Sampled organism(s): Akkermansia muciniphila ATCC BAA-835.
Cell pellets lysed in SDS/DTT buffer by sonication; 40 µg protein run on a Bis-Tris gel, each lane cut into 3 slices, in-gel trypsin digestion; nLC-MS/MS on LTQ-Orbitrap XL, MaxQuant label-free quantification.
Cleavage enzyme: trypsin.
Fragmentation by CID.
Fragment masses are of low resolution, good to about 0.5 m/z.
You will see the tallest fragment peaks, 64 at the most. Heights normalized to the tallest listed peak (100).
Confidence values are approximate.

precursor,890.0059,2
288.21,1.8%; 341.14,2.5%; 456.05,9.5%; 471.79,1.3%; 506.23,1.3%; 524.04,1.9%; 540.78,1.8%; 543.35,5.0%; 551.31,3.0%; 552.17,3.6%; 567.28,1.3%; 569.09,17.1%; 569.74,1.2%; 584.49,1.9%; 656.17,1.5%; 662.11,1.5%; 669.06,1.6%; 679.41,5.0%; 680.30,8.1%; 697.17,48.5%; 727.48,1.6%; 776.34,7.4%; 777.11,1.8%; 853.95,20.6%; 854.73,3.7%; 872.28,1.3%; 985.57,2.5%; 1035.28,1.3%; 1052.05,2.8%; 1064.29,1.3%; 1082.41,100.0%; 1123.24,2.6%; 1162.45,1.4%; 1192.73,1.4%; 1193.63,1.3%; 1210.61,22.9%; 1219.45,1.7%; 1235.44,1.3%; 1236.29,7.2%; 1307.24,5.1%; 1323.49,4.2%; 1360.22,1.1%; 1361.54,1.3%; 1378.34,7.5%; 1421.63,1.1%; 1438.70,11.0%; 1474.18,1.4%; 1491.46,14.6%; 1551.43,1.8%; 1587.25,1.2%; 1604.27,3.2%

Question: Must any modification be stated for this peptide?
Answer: No.

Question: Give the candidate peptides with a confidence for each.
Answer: NLLDLQPEEAIAAILR
Probability: 99%
Other possibilities: none

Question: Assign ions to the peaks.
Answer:
- b3, 341.14
- b4, 456.05
- y5, 543.35
- b5-H2O, 551.31
- b5-NH3, 552.17
- b5, 569.09
- b6-H2O, 679.41
- b6-NH3, 680.30
- b6, 697.17
- y9, 985.57
- y10, 1082.41
- b10, 1123.24
- y11, 1210.61
- b11, 1236.29
- b12, 1307.24
- y12, 1323.49
- b13, 1378.34
- y13, 1438.70
- b14, 1491.46